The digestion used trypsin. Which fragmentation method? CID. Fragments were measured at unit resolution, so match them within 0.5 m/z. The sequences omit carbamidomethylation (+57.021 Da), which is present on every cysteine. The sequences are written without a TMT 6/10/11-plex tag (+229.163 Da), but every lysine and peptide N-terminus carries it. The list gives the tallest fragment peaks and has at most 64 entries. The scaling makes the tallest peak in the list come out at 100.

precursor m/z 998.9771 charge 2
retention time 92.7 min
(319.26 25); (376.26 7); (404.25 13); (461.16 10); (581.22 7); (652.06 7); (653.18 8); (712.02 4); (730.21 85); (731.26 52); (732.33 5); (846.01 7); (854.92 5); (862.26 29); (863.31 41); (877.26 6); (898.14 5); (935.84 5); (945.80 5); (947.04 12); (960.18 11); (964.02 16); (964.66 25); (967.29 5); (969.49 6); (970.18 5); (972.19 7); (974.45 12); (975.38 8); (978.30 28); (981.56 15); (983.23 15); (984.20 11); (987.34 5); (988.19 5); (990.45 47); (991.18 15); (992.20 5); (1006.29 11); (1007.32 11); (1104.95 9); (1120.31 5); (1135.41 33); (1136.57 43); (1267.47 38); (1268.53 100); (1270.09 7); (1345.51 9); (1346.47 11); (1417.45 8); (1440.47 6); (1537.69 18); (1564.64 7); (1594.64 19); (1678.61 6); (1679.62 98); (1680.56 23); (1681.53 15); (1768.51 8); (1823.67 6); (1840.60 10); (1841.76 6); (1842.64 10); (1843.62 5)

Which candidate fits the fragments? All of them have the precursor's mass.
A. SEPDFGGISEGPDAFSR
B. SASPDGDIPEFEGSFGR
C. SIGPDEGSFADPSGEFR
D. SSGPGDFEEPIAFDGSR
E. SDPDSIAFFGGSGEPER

Best fit: D

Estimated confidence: confident
Assignments: y3 319.26, a2 376.26, b2 404.25, b3 461.16, y5 581.22, y6 652.06, b6 730.21, b6+i 731.26, y8 862.26, b7 877.26, y9-NH3 974.45, y9-NH3+i 975.38, a8 978.30, b8-H2O 988.19, y9 991.18, y9+i 992.20, b8 1006.29, y10 1120.31, b9 1135.41, y11 1267.47, b11 1345.51, b14 1678.61